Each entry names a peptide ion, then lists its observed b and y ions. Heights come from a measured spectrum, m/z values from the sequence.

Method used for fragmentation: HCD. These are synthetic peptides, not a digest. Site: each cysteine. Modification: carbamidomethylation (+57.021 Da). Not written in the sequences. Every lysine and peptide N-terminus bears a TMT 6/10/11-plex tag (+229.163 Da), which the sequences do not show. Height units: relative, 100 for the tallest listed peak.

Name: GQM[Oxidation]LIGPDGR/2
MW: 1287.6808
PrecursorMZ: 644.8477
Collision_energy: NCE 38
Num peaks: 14
175.119 8 y1
232.140 100 y2
287.192 7 b1
347.167 1 y3
415.250 10 b2
444.220 2 y4
501.242 8 y5
562.286 4 b3
614.326 3 y6
675.370 5 b4
727.410 3 y7
788.454 4 b5
845.475 1 b6
1057.555 2 b8

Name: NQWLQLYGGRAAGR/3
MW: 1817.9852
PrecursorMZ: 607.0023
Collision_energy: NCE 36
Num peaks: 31
175.119 50 y1
232.140 7 y2
265.662 2 y5++
294.172 3 y6++
303.178 9 y3
322.683 9 y7++
344.213 29 b1
374.215 24 y4
404.215 14 y8++
460.757 12 y9++
472.272 91 b2
524.786 14 y10++
530.316 2 y5
581.328 17 y11++
587.337 7 y6
644.359 16 y7
658.351 100 b3
674.368 27 y12++
723.396 8 b10++
738.397 27 y13++
758.915 2 b11++
771.435 74 b4
794.433 7 b12++
807.422 17 y8
822.944 36 b13++
899.494 67 b5
920.506 13 y9
1012.578 24 b6
1048.565 10 y10
1161.649 5 y11
1175.641 4 b7

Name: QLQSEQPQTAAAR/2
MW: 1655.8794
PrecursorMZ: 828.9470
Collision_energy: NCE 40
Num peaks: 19
175.119 48 y1
246.156 9 y2
317.193 10 y3
358.229 100 b1
388.230 11 y4
471.313 40 b2
489.278 9 y5
599.371 41 b3
617.337 3 y6
686.403 21 b4
714.389 42 y7
815.446 40 b5
842.448 28 y8
943.505 59 b6
971.490 10 y9
1058.522 27 y10
1186.581 21 y11
1269.664 1 b9
1299.665 28 y12

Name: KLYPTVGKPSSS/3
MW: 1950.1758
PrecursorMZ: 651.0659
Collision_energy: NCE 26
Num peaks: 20
294.218 5 b1++
350.760 16 b2++
377.167 9 y4
432.291 100 b3++
445.761 2 y7++
480.818 3 b4++
531.342 14 b5++
544.811 16 y9++
580.876 17 b6++
609.387 2 b7++
626.343 2 y10++
700.512 4 b2
734.425 3 y5
788.016 13 b8++
791.446 18 y6
863.576 8 b3
890.514 6 y7
991.562 4 y8
1088.615 29 y9
1251.678 2 y10

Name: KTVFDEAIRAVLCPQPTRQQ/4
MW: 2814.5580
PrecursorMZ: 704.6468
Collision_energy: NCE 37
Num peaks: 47
147.076 8 y1
275.135 4 y2
294.218 21 b1++
315.172 9 y5++
344.742 32 b2++
394.276 38 b3++
427.728 6 y7++
431.236 4 y3
467.810 12 b4++
506.973 19 b9+++
507.743 3 y8++
525.323 71 b5++
530.652 6 b10+++
532.284 5 y4
563.675 12 b11+++
587.428 4 b1
589.845 26 b6++
601.370 19 b12+++
625.363 44 b7++
629.337 100 y5
654.713 53 b13+++
681.905 14 b8++
687.064 5 b14+++
688.476 1 b2
727.388 3 y12++
729.750 31 b15+++
757.395 5 y6
759.956 3 b9++
783.930 1 y13++
795.474 4 b10++
795.784 5 b17+++
819.449 14 y14++
845.009 8 b11++
854.448 53 y7
883.970 30 y15++
901.551 10 b12++
941.484 8 y16++
981.566 14 b13++
1014.479 13 y8
1015.018 18 y17++
1049.640 3 b5
1064.552 4 y18++
1094.122 6 b15++
1115.076 5 y19++
1127.563 8 y9
1226.631 4 y10
1297.668 5 y11

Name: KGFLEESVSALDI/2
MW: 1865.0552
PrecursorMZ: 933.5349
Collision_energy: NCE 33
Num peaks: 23
132.102 2 y1
247.129 15 y2
360.213 5 y3
431.250 1 y4
518.282 1 y5
581.847 34 b6++
587.428 8 b1
617.350 3 y6
625.363 71 b7++
644.450 2 b2
674.897 59 b8++
718.414 100 b9++
753.932 66 b10++
791.518 4 b3
810.474 23 b11++
867.988 52 b12++
904.602 3 b4
1033.645 5 b5
1162.687 5 b6
1249.719 6 b7
1348.788 4 b8
1435.820 2 b9
1506.857 1 b10

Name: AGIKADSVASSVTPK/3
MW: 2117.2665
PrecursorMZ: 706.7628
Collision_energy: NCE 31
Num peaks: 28
237.168 2 y2++
287.692 2 y3++
301.207 5 b1
358.229 1 b2
376.276 9 y1
414.789 4 b4++
450.308 4 b5++
471.313 2 b3
473.328 67 y2
507.821 100 b6++
551.337 18 b7++
574.376 32 y3
600.871 33 b8++
636.390 41 b9++
673.445 10 y4
679.906 23 b10++
723.422 28 b11++
760.477 10 y5
772.956 21 b12++
823.480 26 b13++
824.488 7 y12++
847.509 13 y6
881.030 1 y13++
909.540 4 y14++
918.546 9 y7
1014.635 1 b6
1017.614 1 y8
1104.646 11 y9

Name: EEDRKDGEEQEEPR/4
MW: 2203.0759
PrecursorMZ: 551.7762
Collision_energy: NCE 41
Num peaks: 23
175.119 31 y1
272.172 100 y2
359.213 9 b1
380.195 2 b4++
401.214 4 y3
411.228 38 b6+++
430.235 2 b7+++
473.249 6 b8+++
488.255 10 b2
516.263 10 b9+++
530.257 9 y4
558.949 9 b10+++
572.950 4 y12+++
601.964 16 b11+++
603.282 16 b3
616.338 5 b6++
644.978 16 b12+++
658.315 8 y5
773.891 5 b9++
787.358 6 y6
837.920 3 b10++
902.442 5 b11++
973.422 17 y8

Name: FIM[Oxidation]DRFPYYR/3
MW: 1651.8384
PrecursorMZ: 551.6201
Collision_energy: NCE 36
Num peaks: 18
175.119 62 y1
299.653 19 y4++
338.182 9 y2
373.187 3 y5++
377.239 28 b1
451.238 80 y6++
454.747 12 b5++
490.323 34 b2
501.246 14 y3
508.751 12 y7++
528.281 10 b6++
576.807 2 b7++
598.298 100 y4
637.358 9 b3
658.339 16 b8++
745.367 45 y5
752.385 6 b4
901.468 2 y6

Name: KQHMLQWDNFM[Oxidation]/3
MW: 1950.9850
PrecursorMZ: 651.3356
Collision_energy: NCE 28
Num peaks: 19
166.053 100 y1
294.218 3 b1++
313.122 60 y2
358.247 1 b2++
426.776 16 b3++
427.165 6 y3
492.297 25 b4++
542.192 1 y4
548.839 30 b5++
587.428 3 b1
612.868 84 b6++
705.908 17 b7++
728.271 1 y5
763.421 59 b8++
820.443 92 b9++
852.546 2 b3
893.977 24 b10++
983.586 2 b4
1096.670 2 b5

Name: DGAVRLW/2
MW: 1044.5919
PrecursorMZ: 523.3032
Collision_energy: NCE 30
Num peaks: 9
205.097 11 y1
318.181 7 y2
345.197 100 b1
364.716 38 b5++
421.258 15 b6++
473.256 7 b3
474.282 2 y3
572.324 6 b4
701.409 76 y6